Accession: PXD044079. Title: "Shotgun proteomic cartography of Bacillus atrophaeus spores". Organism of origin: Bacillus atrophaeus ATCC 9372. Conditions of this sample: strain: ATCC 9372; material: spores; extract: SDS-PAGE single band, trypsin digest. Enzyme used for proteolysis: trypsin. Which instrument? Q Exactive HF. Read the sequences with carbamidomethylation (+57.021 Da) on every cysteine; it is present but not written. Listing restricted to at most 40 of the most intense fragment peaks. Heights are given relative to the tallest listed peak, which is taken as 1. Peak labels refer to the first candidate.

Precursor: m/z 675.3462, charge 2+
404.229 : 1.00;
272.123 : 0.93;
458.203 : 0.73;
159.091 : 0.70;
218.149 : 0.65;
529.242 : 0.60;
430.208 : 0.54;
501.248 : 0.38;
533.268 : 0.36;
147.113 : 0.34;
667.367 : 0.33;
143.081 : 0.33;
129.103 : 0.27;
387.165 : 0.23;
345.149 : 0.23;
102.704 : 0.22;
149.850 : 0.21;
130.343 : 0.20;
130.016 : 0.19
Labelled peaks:
147.113  y1
218.149  y2
529.242  b4
129.103  y1-H2O
501.248  a4
159.091  Imm-W
Leading candidate: EVWNYNVNLAK [fairly high]
Modified residues: none | Monoisotopic mass: 1348.6776 Da | Mass error: +0.2 ppm | From protein: DUF4015 domain-containing protein (BATR1942_03380, A0ABN3Z7S3) | Residues: 182-192 | Taxon: Bacillus atrophaeus | Neutral mass: 1348.678 Da | Stretches of unproven order: E1-N4, Y5-L9